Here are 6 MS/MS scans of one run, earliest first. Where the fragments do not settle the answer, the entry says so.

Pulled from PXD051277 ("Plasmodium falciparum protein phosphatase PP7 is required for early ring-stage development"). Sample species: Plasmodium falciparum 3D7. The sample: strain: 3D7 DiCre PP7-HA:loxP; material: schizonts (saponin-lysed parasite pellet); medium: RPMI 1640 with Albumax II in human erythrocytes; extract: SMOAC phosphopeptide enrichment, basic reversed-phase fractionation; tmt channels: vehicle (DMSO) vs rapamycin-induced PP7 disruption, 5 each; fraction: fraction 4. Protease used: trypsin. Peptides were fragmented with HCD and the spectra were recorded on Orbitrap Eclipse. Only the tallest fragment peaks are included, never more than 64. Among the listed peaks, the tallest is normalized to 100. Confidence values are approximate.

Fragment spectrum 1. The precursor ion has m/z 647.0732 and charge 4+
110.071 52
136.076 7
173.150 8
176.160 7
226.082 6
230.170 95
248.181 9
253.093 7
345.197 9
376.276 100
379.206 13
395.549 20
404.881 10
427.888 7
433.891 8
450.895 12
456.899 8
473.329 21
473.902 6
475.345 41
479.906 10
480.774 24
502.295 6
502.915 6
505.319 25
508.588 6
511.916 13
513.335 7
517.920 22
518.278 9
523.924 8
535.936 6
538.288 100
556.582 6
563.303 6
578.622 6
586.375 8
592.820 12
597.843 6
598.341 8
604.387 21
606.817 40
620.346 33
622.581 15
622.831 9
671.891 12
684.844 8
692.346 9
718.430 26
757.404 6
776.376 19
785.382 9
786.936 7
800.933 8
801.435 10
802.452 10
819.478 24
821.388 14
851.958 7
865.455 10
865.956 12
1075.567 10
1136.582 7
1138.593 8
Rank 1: (tmt)-EK(tmt)EDDHSS(ph)SNVTNEVK(tmt)
Posterior probability: 0.50
Close rivals: (tmt)-EK(tmt)EDDHS(ph)SSNVTNEVK(tmt), 0.40; (tmt)-EK(tmt)EDDHSSS(ph)NVTNEVK(tmt), 0.05
The site of the modification is ambiguous.
Fragment matches under the best match:
110.071 52 Imm-H
136.076 7 unknown
173.150 8 unknown
176.160 7 unknown
226.082 6 unknown
230.170 95 whole tag
248.181 9 unknown
253.093 7 int DH
345.197 9 unknown
376.276 100 y1
379.206 13 unknown
395.549 20 unknown
404.881 10 b6³⁺
427.888 7 unknown
433.891 8 b7³⁺
450.895 12 unknown
456.899 8 unknown
473.329 21 unknown
473.902 6 unknown
475.345 41 y2
479.906 10 unknown
480.774 24 b4²⁺
502.295 6 unknown
502.915 6 unknown
505.319 25 unknown
508.588 6 unknown
511.916 13 unknown
513.335 7 unknown
517.920 22 unknown
518.278 9 unknown
523.924 8 unknown
535.936 6 unknown
538.288 100 b5²⁺
556.582 6 b10³⁺
563.303 6 unknown
578.622 6 unknown
586.375 8 y3-H2O
592.820 12 unknown
597.843 6 unknown
598.341 8 unknown
604.387 21 y3
606.817 40 b6²⁺
620.346 33 unknown
622.581 15 prec-H3PO4⁴⁺
622.831 9 prec-H3PO4⁴⁺ iso1
671.891 12 unknown
684.844 8 b8-H3PO4²⁺
692.346 9 unknown
718.430 26 y4
757.404 6 unknown
776.376 19 unknown
785.382 9 b10-H3PO4²⁺
786.936 7 unknown
800.933 8 unknown
801.435 10 unknown
802.452 10 y5-NH3
819.478 24 y5
821.388 14 unknown
851.958 7 unknown
865.455 10 unknown
865.956 12 unknown
1075.567 10 b5
1136.582 7 unknown
1138.593 8 unknown

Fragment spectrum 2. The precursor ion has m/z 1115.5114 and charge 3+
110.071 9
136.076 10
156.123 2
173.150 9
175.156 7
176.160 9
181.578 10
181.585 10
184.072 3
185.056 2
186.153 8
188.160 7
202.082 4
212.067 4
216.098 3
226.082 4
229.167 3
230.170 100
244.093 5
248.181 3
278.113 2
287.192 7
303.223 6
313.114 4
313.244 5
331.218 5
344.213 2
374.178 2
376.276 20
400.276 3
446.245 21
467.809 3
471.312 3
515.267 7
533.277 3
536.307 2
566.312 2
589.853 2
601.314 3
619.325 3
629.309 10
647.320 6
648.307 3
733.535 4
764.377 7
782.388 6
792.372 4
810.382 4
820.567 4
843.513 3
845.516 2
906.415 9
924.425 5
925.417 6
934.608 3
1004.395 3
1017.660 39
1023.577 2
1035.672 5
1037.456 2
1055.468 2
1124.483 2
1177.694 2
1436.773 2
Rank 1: (tmt)-TDSNYNMS(ph)NENESISGDNENSK(tmt)K(tmt)
Posterior probability: 0.70
Close rivals: (tmt)-TDSNYNMSNENES(ph)ISGDNENSK(tmt)K(tmt), 0.25
The site of the modification is ambiguous.
Fragment matches under the best match:
110.071 9 unknown
136.076 10 Imm-Y
156.123 2 unknown
173.150 9 unknown
175.156 7 unknown
176.160 9 unknown
181.578 10 unknown
181.585 10 unknown
184.072 3 unknown
185.056 2 unknown
186.153 8 unknown
188.160 7 unknown
202.082 4 unknown
212.067 4 unknown
216.098 3 unknown
226.082 4 unknown
229.167 3 unknown
230.170 100 whole tag
244.093 5 unknown
248.181 3 unknown
278.113 2 unknown
287.192 7 unknown
303.223 6 a1
313.114 4 unknown
313.244 5 unknown
331.218 5 b1
344.213 2 unknown
374.178 2 unknown
376.276 20 y1
400.276 3 unknown
446.245 21 b2
467.809 3 y4²⁺
471.312 3 unknown
515.267 7 b3-H2O
533.277 3 b3
536.307 2 unknown
566.312 2 unknown
589.853 2 unknown
601.314 3 unknown
619.325 3 a4
629.309 10 b4-H2O
647.320 6 b4
648.307 3 unknown
733.535 4 y2
764.377 7 unknown
782.388 6 a5
792.372 4 b5-H2O
810.382 4 b5
820.567 4 y3
843.513 3 unknown
845.516 2 unknown
906.415 9 b6-H2O
924.425 5 b6
925.417 6 unknown
934.608 3 y4
1004.395 3 unknown
1017.660 39 unknown
1023.577 2 unknown
1035.672 5 unknown
1037.456 2 b7-H2O
1055.468 2 b7
1124.483 2 b8-H3PO4
1177.694 2 y6
1436.773 2 y9

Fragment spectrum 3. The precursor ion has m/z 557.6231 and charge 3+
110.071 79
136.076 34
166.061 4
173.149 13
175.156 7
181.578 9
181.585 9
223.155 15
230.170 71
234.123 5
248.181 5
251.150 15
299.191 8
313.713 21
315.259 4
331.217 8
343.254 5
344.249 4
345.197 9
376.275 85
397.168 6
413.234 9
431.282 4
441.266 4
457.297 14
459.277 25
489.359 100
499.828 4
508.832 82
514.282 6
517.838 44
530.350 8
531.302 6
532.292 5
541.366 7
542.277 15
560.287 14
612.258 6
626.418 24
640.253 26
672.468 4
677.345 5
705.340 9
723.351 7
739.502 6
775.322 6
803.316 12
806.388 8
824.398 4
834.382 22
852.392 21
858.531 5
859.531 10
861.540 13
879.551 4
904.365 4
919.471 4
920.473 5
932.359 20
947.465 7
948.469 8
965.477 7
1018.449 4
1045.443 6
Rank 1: (tmt)-S(ph)NEYELHLK(tmt)
Posterior probability: 0.99
Molecular formula: C66[13C]8H118N15[15N]2O24P; Mass error: -0.5 ppm; Cleavages seen: 7 of 8; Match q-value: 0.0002; Order not fixed by the main ion series: N2-E3
Fragment matches:
110.071 79 Imm-H
136.076 34 Imm-Y
166.061 4 unknown
173.149 13 unknown
175.156 7 unknown
181.578 9 unknown
181.585 9 unknown
223.155 15 int LH-CO
230.170 71 whole tag
234.123 5 unknown
248.181 5 unknown
251.150 15 int LH
299.191 8 unknown
313.713 21 y3²⁺
315.259 4 unknown
331.217 8 unknown
343.254 5 unknown
344.249 4 unknown
345.197 9 unknown
376.275 85 y1
397.168 6 b1
413.234 9 b2-H3PO4
431.282 4 unknown
441.266 4 unknown
457.297 14 unknown
459.277 25 unknown
489.359 100 y2
499.828 4 unknown
508.832 82 unknown
514.282 6 unknown
517.838 44 unknown
530.350 8 unknown
531.302 6 unknown
532.292 5 unknown
541.366 7 unknown
542.277 15 b3-H3PO4
560.287 14 unknown
612.258 6 a3
626.418 24 y3
640.253 26 b3
672.468 4 unknown
677.345 5 unknown
705.340 9 b4-H3PO4
723.351 7 unknown
739.502 6 y4
775.322 6 a4
803.316 12 b4
806.388 8 unknown
824.398 4 unknown
834.382 22 b5-H3PO4
852.392 21 unknown
858.531 5 unknown
859.531 10 unknown
861.540 13 unknown
879.551 4 unknown
904.365 4 a5
919.471 4 unknown
920.473 5 unknown
932.359 20 b5
947.465 7 b6-H3PO4
948.469 8 b6-H3PO4 iso1
965.477 7 unknown
1018.449 4 unknown
1045.443 6 b6

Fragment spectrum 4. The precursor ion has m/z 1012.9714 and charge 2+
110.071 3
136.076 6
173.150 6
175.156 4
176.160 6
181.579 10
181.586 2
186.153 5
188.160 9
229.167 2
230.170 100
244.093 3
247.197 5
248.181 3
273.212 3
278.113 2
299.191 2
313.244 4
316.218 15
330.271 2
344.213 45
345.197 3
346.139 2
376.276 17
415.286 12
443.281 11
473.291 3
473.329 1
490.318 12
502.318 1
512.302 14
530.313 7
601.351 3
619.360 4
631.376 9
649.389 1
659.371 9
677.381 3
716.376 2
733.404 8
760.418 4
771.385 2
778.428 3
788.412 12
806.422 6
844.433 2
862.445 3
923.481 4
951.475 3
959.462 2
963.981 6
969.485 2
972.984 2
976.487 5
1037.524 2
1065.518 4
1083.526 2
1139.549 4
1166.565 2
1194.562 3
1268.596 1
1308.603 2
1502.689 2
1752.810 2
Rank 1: (tmt)-NVS(ph)FEYNENENK(tmt)
Posterior probability: 0.99
Molecular formula: C79[13C]8H132N19[15N]2O32P; Mass error: -0.6 ppm; Cleavages seen: 10 of 11; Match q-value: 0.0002; Order not fixed by the main ion series: S3-F4
Fragment matches:
110.071 3 unknown
136.076 6 Imm-Y
173.150 6 unknown
175.156 4 unknown
176.160 6 unknown
181.579 10 unknown
181.586 2 unknown
186.153 5 unknown
188.160 9 unknown
229.167 2 unknown
230.170 100 whole tag
244.093 3 int NE
247.197 5 unknown
248.181 3 unknown
273.212 3 unknown
278.113 2 int YN
299.191 2 unknown
313.244 4 unknown
316.218 15 a1
330.271 2 unknown
344.213 45 b1
345.197 3 unknown
346.139 2 unknown
376.276 17 y1
415.286 12 a2
443.281 11 b2
473.291 3 y2-NH3
473.329 1 unknown
490.318 12 y2
502.318 1 unknown
512.302 14 b3-H3PO4
530.313 7 unknown
601.351 3 y3-H2O
619.360 4 y3
631.376 9 unknown
649.389 1 unknown
659.371 9 b4-H3PO4
677.381 3 unknown
716.376 2 y4-NH3
733.404 8 y4
760.418 4 unknown
771.385 2 unknown
778.428 3 unknown
788.412 12 b5-H3PO4
806.422 6 unknown
844.433 2 y5-H2O
862.445 3 y5
923.481 4 unknown
951.475 3 b6-H3PO4
959.462 2 y6-NH3
963.981 6 prec-H3PO4²⁺
969.485 2 unknown
972.984 2 unknown
976.487 5 y6
1037.524 2 unknown
1065.518 4 b7-H3PO4
1083.526 2 unknown
1139.549 4 y7
1166.565 2 unknown
1194.562 3 b8-H3PO4
1268.596 1 y8
1308.603 2 b9-H3PO4
1502.689 2 unknown
1752.810 2 unknown

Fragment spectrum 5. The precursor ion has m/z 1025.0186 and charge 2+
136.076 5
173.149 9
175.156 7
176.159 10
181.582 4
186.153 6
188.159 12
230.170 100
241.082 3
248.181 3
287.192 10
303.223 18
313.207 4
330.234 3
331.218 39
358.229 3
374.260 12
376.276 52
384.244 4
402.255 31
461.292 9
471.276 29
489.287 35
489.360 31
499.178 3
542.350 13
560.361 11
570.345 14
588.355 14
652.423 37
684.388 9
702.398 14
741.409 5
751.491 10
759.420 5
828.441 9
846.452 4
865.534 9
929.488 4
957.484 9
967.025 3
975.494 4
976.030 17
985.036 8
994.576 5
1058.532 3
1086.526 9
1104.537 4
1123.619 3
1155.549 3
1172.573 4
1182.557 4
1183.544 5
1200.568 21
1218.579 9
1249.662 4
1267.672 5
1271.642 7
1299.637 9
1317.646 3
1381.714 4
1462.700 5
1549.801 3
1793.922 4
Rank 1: (tmt)-TASVNGS(ph)EENVYLK(tmt)
Posterior probability: 0.99
Molecular formula: C80[13C]8H144N19[15N]2O32P; Mass error: -0.3 ppm; Cleavages seen: 13 of 13; Order not fixed by the main ion series: none
Fragment matches:
136.076 5 Imm-Y
173.149 9 unknown
175.156 7 unknown
176.159 10 unknown
181.582 4 unknown
186.153 6 unknown
188.159 12 unknown
230.170 100 whole tag
241.082 3 unknown
248.181 3 unknown
287.192 10 unknown
303.223 18 a1
313.207 4 unknown
330.234 3 unknown
331.218 39 b1
358.229 3 unknown
374.260 12 a2
376.276 52 y1
384.244 4 b2-H2O
402.255 31 b2
461.292 9 a3
471.276 29 b3-H2O
489.287 35 b3
489.360 31 y2
499.178 3 unknown
542.350 13 unknown
560.361 11 a4
570.345 14 b4-H2O
588.355 14 b4
652.423 37 y3
684.388 9 b5-H2O
702.398 14 b5
741.409 5 b6-H2O
751.491 10 y4
759.420 5 b6
828.441 9 b7-H3PO4
846.452 4 unknown
865.534 9 y5
929.488 4 unknown
957.484 9 b8-H3PO4
967.025 3 unknown
975.494 4 unknown
976.030 17 prec-H3PO4²⁺
985.036 8 unknown
994.576 5 y6
1058.532 3 unknown
1086.526 9 b9-H3PO4
1104.537 4 unknown
1123.619 3 y7
1155.549 3 unknown
1172.573 4 unknown
1182.557 4 unknown
1183.544 5 unknown
1200.568 21 b10-H3PO4
1218.579 9 unknown
1249.662 4 y9-H3PO4
1267.672 5 unknown
1271.642 7 unknown
1299.637 9 b11-H3PO4
1317.646 3 unknown
1381.714 4 unknown
1462.700 5 b12-H3PO4
1549.801 3 y12-H3PO4
1793.922 4 unknown

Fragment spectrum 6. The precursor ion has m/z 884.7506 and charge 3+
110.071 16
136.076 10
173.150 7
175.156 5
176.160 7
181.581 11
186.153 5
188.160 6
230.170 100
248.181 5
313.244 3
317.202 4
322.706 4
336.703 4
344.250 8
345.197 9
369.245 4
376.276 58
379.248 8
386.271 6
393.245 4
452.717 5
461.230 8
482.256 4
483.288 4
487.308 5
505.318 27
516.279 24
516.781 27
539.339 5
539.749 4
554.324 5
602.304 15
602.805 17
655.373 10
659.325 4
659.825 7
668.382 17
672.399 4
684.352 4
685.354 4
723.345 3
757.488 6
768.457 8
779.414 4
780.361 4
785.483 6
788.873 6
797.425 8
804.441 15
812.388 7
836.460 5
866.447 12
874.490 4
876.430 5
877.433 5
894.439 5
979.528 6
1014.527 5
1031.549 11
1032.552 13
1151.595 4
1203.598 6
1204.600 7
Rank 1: (tmt)-RNATLMDGDNSGNLS(ph)EYEK(tmt)
Posterior probability: 0.98
Molecular formula: C101[13C]8H177N28[15N]2O42PS; Mass error: -0.2 ppm; Cleavages seen: 10 of 18; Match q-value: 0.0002; Order not fixed by the main ion series: N2-T4, M6-D7, G8-D9, S11-S15
Fragment matches:
110.071 16 unknown
136.076 10 Imm-Y
173.150 7 unknown
175.156 5 unknown
176.160 7 unknown
181.581 11 unknown
186.153 5 unknown
188.160 6 unknown
230.170 100 whole tag
248.181 5 unknown
313.244 3 unknown
317.202 4 unknown
322.706 4 unknown
336.703 4 b4²⁺
344.250 8 unknown
345.197 9 unknown
369.245 4 unknown
376.276 58 y1
379.248 8 unknown
386.271 6 b1
393.245 4 b5²⁺
452.717 5 unknown
461.230 8 unknown
482.256 4 unknown
483.288 4 b2-NH3
487.308 5 y2-H2O
505.318 27 y2
516.279 24 b7²⁺
516.781 27 b7²⁺ iso1
539.339 5 unknown
539.749 4 unknown
554.324 5 b3-NH3
602.304 15 b9²⁺
602.805 17 b9²⁺ iso1
655.373 10 b4-NH3
659.325 4 b10²⁺
659.825 7 unknown
668.382 17 y3
672.399 4 b4
684.352 4 unknown
685.354 4 unknown
723.345 3 unknown
757.488 6 a5
768.457 8 b5-NH3
779.414 4 y4-H2O
780.361 4 unknown
785.483 6 b5
788.873 6 unknown
797.425 8 y4
804.441 15 unknown
812.388 7 unknown
836.460 5 unknown
866.447 12 y5-H3PO4
874.490 4 unknown
876.430 5 unknown
877.433 5 unknown
894.439 5 unknown
979.528 6 y6-H3PO4
1014.527 5 b7-NH3
1031.549 11 b7
1032.552 13 b7 iso1
1151.595 4 unknown
1203.598 6 b9
1204.600 7 b9 iso1